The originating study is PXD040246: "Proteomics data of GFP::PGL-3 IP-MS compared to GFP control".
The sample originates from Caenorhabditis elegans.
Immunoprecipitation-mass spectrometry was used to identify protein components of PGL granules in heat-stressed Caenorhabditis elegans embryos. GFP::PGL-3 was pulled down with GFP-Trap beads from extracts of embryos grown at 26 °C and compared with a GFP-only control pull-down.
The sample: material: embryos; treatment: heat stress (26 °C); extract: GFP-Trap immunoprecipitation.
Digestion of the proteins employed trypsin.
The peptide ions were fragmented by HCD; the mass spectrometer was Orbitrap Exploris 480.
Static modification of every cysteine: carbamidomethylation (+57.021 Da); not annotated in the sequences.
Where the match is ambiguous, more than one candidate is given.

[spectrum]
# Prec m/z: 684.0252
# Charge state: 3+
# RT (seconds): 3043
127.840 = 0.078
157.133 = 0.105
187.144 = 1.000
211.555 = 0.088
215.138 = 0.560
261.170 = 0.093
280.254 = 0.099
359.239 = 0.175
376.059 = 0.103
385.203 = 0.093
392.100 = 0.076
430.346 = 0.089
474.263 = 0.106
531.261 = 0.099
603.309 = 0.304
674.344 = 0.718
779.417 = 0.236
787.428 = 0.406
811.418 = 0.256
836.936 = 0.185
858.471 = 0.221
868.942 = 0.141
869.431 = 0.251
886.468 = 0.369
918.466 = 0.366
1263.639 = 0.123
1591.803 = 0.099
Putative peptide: TLVDM[Oxidation]RYPSLAIAEDIAR 0.99
Modified residues: oxidation on M5 | Elemental formula: C89H148N24O29S | Calculated monoisotopic mass: 2049.0565 Da | Bonds covered: 9 of 17 | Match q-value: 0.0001 | Protein match: Vitellogenin-6 (vit-6, P18948) | Location: 449-466 | Precursor neutral mass: 2049.054 Da
Fragment assignments: a2 = 187.14, b2 = 215.14, y3 = 359.24, int(AIAE) = 385.20, y4 = 474.26, b9-18(2+) = 531.26, y5 = 603.31, y6 = 674.34, y14-64(2+) = 779.42, y7 = 787.43, y14(2+) = 811.42, y15-64(2+) = 836.94, y8 = 858.47, y15(2+) = 868.94, y16-64(2+) = 886.47, y16(2+) = 918.47, b11 = 1263.64